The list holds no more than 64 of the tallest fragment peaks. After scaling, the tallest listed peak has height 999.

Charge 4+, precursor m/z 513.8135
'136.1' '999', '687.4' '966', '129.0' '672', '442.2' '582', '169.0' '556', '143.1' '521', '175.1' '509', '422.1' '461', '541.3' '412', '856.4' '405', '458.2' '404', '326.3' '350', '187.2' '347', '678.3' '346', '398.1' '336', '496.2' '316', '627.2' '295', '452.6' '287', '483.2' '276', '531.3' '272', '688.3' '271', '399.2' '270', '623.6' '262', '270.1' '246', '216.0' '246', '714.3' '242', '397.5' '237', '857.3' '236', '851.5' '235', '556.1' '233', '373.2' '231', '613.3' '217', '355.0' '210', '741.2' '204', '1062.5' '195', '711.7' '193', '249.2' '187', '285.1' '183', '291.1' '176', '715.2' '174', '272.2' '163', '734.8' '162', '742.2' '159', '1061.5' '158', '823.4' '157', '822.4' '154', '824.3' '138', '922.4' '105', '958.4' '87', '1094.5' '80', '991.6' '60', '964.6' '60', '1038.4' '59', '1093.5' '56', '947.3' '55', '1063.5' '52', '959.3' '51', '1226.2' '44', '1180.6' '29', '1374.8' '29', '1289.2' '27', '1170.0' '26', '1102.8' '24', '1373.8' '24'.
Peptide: PVASKPVPGSAPLHTVLLLR 0.98
Chemical formula: C95H162N26O24; Theoretical neutral mass: 2051.2255 Da; Mass error: -0.3 ppm; Share of listed intensity explained: 29%; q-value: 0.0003
What each peak is: 687.4 (y13++) | 169.0 (a2+) | 175.1 (y1+) | 496.2 (b11++) | 483.2 (b5+) | 531.3 (y9++) | 270.1 (y2-H2O+) | 714.3 (y6+) | 851.5 (y7+) | 613.3 (y5+) | 355.0 (b4+) | 291.1 (b6++) | 1061.5 (y9+) | 991.6 (b11+) | 964.6 (y8+) | 1373.8 (y13+)

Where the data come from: The sample originates from Xenopus laevis. Experimental condition: material: egg extract; extract: biotinylated H3.3 N-terminal tail peptide pull-down, streptavidin beads. Protein cleavage by trypsin. Instrument and fragmentation method: Orbitrap Fusion, HCD. Fragment m/z values are accurate only to about 0.5.